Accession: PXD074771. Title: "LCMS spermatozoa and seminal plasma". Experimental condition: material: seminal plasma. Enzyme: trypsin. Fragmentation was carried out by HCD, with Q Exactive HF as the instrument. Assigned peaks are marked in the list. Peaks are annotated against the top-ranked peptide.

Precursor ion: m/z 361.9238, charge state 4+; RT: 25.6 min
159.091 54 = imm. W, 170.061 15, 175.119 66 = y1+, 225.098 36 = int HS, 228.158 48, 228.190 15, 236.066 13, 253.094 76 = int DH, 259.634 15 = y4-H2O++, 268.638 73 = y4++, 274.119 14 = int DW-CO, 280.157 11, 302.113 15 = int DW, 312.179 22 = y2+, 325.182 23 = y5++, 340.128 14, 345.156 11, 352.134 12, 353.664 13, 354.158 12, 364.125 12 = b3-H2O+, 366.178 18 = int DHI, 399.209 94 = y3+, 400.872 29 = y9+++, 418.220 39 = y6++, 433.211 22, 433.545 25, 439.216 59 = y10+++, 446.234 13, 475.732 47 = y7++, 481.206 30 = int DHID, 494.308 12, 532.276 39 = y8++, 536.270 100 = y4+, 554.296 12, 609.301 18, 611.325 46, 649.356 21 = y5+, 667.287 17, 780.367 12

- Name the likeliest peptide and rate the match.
  (+42.01)-SDHIDWLHSHR
Assignment confidence: 99%

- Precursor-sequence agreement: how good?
  Against the calculated m/z of 361.9234, the error is +1.2 ppm.

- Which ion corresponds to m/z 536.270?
  m/z 536.270 is y4+: the last 4 residues (HSHR), charge 1+.

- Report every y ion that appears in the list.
  y1, y2, y3, y4, y5, y6, y7, y8, y9 and y10.